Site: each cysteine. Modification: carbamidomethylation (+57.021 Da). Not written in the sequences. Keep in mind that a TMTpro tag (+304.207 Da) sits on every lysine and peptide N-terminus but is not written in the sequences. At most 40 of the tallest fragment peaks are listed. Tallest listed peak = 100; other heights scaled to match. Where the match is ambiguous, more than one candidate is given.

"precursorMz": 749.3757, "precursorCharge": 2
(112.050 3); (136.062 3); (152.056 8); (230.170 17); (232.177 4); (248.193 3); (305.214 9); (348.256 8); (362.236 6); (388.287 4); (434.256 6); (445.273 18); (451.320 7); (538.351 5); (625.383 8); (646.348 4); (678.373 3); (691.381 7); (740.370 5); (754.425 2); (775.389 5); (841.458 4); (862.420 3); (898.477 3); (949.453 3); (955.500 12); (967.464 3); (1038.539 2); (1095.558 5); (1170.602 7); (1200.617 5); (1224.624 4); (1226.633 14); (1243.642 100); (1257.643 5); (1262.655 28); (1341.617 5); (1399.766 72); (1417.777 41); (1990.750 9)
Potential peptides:
1. GT[Phospho]GGSESSK (prob. 0.99)
PTMs: phosphorylation on T2
Monoisotopic mass: 1496.7369 Da
Precursor error: -0.0 ppm
Intensity explained: 21%
Backbone bonds with an ion: 8 of 8
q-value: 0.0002
Observed mass: 1496.737 Da
Order taken from the database: none
Annotation:
(112.050 3) n/a; (136.062 3) n/a; (152.056 8) n/a; (230.170 17) n/a; (232.177 4) n/a; (248.193 3) n/a; (305.214 9) whole tag; (348.256 8) n/a; (362.236 6) b1; (388.287 4) n/a; (434.256 6) n/a; (445.273 18) b2-H3PO4; (451.320 7) y1; (538.351 5) y2; (625.383 8) y3; (646.348 4) b5-H3PO4; (678.373 3) n/a; (691.381 7) n/a; (740.370 5) parent-H2O++; (754.425 2) y4; (775.389 5) b6-H3PO4; (841.458 4) y5; (862.420 3) b7-H3PO4; (898.477 3) y6; (949.453 3) b8-H3PO4; (955.500 12) y7; (967.464 3) n/a; (1038.539 2) y8-H3PO4; (1095.558 5) n/a; (1170.602 7) n/a; (1200.617 5) n/a; (1224.624 4) n/a; (1226.633 14) n/a; (1243.642 100) n/a; (1257.643 5) n/a; (1262.655 28) n/a; (1341.617 5) n/a; (1399.766 72) n/a; (1417.777 41) n/a; (1990.750 9) n/a

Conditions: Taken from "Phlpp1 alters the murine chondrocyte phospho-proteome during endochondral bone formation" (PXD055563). The sample was prepared from Mus musculus. Experimental condition: material: chondrocytes; extract: phosphopeptide enriched (Fe-NTA); fraction: 03. Proteolysis was carried out with trypsin. MS used: Orbitrap Fusion Lumos.